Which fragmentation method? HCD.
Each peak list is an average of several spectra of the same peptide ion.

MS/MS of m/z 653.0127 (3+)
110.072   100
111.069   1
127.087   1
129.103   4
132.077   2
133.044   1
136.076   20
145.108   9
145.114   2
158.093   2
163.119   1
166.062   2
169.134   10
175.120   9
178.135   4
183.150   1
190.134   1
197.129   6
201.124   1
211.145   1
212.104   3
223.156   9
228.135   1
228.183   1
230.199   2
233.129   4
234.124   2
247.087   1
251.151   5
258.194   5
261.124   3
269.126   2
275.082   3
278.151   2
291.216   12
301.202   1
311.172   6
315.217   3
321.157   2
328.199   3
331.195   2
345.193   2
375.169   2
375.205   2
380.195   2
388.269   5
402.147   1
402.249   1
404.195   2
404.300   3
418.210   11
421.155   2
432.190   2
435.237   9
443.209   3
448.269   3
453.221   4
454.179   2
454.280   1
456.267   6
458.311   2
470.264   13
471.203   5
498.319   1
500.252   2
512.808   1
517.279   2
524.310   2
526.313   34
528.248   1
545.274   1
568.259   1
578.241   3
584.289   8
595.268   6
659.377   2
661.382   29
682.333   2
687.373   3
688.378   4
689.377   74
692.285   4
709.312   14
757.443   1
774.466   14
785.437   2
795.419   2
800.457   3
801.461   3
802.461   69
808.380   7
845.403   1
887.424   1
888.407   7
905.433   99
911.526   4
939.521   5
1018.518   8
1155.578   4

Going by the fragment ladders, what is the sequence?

With m/z 653.0127 and charge 3+, the precursor has a neutral mass of 1956.016 Da.

y series read C-terminus first; origin at water plus a proton (19.018):
y1 175.120: +156.102 = R
y3 435.237: +260.117 = a gap that may be L/I + M(+15.99), or P + Y (this step gives no order)
y 595.268: +160.031 = a gap that may be C + G (this step gives no order)
y 709.312: +114.044 = N
y 808.380: +99.068 = V
y 905.433: +97.053 = P
y 1018.518: +113.085 = L/I
y 1155.578: +137.060 = H
Intact peptide (MH+) less the final y ion: 801.45 = a gap of unknown composition

b series (read from the N-terminus; start 1.007, a proton):
b1 258.194: +257.187 = L/I with the terminal +144.10
b2 315.217: +57.023 = G
b4 526.313: +211.096 = a gap that may be N + P (this step gives no order)
b5 689.377: +163.064 = Y
b6 802.461: +113.084 = L/I
b7 939.521: +137.060 = H

That gives (+144.10)-LG<211.096>YLHLPVN<160.031><260.117>R; these steps do not settle the rest. Leu and Ile weigh the same, so both are written L.

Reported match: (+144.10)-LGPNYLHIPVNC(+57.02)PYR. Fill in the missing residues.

The gap of 211.096 is PN, calculated 211.096.
The gap of 160.031 is C(+57.02), calculated 160.031.
The gap of 260.117 is PY, calculated 260.116.
Its calculated mass is 1956.016 Da, and the precursor gives 1956.016.

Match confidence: confident, 99%
Ions assigned:
110.072  imm(H)
133.044  imm(C(cam))
136.076  imm(Y)
145.108  tag ion
158.093  y1-NH3
169.134  internal PV-CO
175.120  y1
183.150  internal IP-CO
197.129  internal PV
211.145  internal IP
212.104  internal PN
223.156  internal LH-CO
230.199  a1
233.129  internal PY-CO
247.087  internal NC(+57.02)-CO
251.151  internal LH
258.194  b1
261.124  internal PY
269.126  internal GPN
275.082  internal NC(+57.02)
311.172  internal PVN
315.217  b2
321.157  y2-NH3
375.169  internal PNY
418.210  y3-NH3
421.155  internal C(+57.02)PY
432.190  internal GPNY
435.237  y3
453.221  y7(2+)
470.264  b7(2+)
471.203  internal PVNC(+57.02)
498.319  a4
526.313  b4
568.259  internal PVNC(+57.02)P
578.241  y4-NH3
595.268  y4
661.382  a5
689.377  b5
692.285  y5-NH3
709.312  y5
774.466  a6
785.437  b6-NH3
802.461  b6
808.380  y6
888.407  y7-NH3
905.433  y7
911.526  a7
939.521  b7
1018.518  y8
1155.578  y9